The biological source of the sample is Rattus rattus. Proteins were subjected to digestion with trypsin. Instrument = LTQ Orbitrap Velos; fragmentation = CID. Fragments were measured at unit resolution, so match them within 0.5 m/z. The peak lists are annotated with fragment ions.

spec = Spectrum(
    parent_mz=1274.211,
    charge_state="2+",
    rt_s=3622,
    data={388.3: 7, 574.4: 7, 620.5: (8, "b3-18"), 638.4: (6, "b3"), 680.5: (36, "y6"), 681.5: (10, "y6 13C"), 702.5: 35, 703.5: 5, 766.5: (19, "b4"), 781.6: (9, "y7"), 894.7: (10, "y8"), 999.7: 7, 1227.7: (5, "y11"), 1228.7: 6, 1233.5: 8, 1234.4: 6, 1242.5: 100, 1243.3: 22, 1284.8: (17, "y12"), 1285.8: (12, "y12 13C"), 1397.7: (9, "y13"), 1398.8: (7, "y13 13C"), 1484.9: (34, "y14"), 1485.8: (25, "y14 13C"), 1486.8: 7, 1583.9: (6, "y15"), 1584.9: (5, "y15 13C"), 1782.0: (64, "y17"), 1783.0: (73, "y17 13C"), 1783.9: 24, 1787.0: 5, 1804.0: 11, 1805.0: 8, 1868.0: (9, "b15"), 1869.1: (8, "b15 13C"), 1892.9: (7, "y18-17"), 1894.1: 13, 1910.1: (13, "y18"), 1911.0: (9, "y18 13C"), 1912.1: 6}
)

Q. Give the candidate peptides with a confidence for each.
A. (+304.21)-M(+15.99)SVQPTVSLGGFEITPPVVLR [confident]

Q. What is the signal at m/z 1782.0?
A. m/z 1782.0 corresponds to y17, i.e. the last 17 residues (PTVSLGGFEITPPVVLR), charge 1+.

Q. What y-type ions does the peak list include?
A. y6, y7, y8, y11, y12, y13, y14, y15, y17 and y18.